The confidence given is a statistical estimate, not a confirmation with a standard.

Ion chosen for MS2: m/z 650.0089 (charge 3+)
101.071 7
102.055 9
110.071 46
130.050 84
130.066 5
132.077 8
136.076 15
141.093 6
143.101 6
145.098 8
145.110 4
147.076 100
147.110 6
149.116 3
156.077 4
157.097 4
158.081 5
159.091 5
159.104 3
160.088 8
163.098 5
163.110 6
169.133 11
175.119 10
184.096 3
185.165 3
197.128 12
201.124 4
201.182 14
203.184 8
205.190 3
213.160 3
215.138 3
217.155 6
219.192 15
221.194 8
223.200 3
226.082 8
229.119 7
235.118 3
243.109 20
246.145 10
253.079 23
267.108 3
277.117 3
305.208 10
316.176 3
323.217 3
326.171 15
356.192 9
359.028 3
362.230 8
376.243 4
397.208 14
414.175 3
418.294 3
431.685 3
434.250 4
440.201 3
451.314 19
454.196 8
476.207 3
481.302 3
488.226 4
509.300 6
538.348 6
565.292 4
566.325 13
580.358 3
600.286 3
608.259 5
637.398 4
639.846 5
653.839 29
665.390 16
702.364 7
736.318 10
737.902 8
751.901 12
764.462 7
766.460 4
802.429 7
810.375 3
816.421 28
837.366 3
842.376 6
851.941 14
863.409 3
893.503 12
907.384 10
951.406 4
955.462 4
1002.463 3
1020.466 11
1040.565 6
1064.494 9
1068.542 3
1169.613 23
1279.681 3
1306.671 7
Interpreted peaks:
y1	147.076
y2	246.145
b1	362.230
b2	509.300
b3	566.325
b4	665.390
b5	764.462
b6	893.503
b7	1040.565
b8	1169.613
b9	1306.671
b9(2+)	653.839
b10(2+)	702.364
b11(2+)	751.901
b12(2+)	816.421
b13(2+)	851.941
y1-17	130.050
y2-17	229.119
a2	481.302
a4	637.398
internal GV	157.097
internal PV-28	169.133
internal PV	197.128
internal HP	235.118
internal EH	267.108
internal EF	277.117
internal PVE	326.171
internal PVEA	397.208
internal FEH	414.175
immonium Q	101.071
immonium E	102.055
immonium H	110.071
Proposed sequence: [iTRAQ8plex]-GFGVVEFEHPVEAVQ 99%
Molecular formula: C83[13C]7H134N21[15N]O26
Calculated monoisotopic mass: 1947.0045 Da
Precursor error: +0.2 ppm
Backbone bonds with an ion: 14 of 14
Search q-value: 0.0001
Source protein: Myelinprotein expression factor (C7M84_020322, A0A3R7LQP9)
Protein positions: 136-150
Taxon: Penaeus vannamei
Observed mass: 1947.005 Da
Order not shown by the fragments: none

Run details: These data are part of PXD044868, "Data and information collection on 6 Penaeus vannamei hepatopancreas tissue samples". Sample species: Penaeus vannamei. Sample details: material: hepatopancreas; treatment: white spot syndrome virus infection; time: 12 h post infection. The digest was prepared with trypsin. The measurements were made on Q Exactive HF.